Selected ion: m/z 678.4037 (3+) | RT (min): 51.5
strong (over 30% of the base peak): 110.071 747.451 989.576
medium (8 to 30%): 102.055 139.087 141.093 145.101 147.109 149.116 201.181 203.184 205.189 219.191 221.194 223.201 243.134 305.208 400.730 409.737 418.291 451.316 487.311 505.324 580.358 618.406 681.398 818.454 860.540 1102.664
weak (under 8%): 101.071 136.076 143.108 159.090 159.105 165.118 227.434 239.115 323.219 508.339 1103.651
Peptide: [iTRAQ8plex]-LSLEIELLHTEK[iTRAQ8plex]
ID confidence: 99%
Alternatives: none in contention
Modified residues: an iTRAQ 8-plex tag on the N-terminus and an iTRAQ 8-plex tag on K12
Precursor error: -6.7 ppm
Observed mass: 2032.189 Da
Order not shown by the fragments: none
Ions assigned: 451.316 [y1 +K[iTRAQ8plex]] | 580.358 [y2 +E] | 681.398 [y3 +T] | 818.454 [y4 +H] | 409.737 [y4²⁺] | 418.291 [b1 +[iTRAQ8plex]-L] | 505.324 [b2 +S] | 618.406 [b3 +L] | 747.451 [b4 +E] | 860.540 [b5 +I] | 989.576 [b6 +E] | 1102.664 [b7 +L] | 400.730 [y4-H2O²⁺] | 487.311 [b2-H2O] | 243.134 [int. LE] | 102.055 [imm E] | 110.071 [imm H] | 305.208 [tag ion]

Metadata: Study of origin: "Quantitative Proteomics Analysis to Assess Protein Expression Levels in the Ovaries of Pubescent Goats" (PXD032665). Origin (species): Capra hircus. Sample details: strain: Anhui white goat; material: ovary; itraq mix: prepubertal and pubertal ovaries. Cleavage enzyme: trypsin. The mass spectrometer was Q Exactive HF.